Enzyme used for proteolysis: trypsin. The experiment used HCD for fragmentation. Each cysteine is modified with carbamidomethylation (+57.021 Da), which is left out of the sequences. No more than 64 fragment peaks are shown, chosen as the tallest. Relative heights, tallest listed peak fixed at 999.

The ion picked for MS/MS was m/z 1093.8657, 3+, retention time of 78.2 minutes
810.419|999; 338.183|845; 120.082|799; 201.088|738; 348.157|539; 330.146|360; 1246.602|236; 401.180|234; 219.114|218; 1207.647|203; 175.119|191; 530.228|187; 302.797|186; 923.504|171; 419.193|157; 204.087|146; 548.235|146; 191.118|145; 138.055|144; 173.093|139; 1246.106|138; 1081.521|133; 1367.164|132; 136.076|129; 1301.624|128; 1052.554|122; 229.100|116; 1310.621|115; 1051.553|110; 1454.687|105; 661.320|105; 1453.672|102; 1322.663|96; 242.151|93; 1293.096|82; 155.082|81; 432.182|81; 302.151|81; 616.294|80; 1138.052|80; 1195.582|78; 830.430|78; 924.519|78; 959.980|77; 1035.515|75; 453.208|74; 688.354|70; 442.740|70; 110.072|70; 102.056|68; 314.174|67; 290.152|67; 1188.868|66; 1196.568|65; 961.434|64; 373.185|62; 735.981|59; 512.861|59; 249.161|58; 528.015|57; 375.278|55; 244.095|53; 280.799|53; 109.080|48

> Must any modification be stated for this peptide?
Nope.

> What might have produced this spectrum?
* EAFAELQTDINELTNHMDGVQIPFLDYR (firm, 99%)

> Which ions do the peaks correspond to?
y1 = 175.119, y2 = 338.183, y3 = 453.208, y6 = 810.419, y7 = 923.504, y8 = 1051.553, y10 = 1207.647, y11 = 1322.663, y16(2+) = 959.980, y18(2+) = 1081.521, y19(2+) = 1138.052, y20(2+) = 1195.582, y21(2+) = 1246.106, b2 = 201.088, b3 = 348.157, b4 = 419.193, b5 = 548.235, b6 = 661.320, y22-NH3(2+) = 1301.624, b3-H2O = 330.146, b4-H2O = 401.180, b5-H2O = 530.228, a1 = 102.056, a2 = 173.093, int AF-CO = 191.118, int AF = 219.114, int LQ = 242.151, int NE = 244.095, int AFA = 290.152, int AEL = 314.174, immonium H = 110.072, immonium F = 120.082, immonium Y = 136.076, y8 iso1 = 1052.554, y21(2+) iso1 = 1246.602

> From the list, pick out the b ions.
b2, b3, b4, b5 and b6.

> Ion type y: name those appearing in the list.
y1, y2, y3, y6, y7, y8, y10, y11, y16, y18, y19, y20 and y21.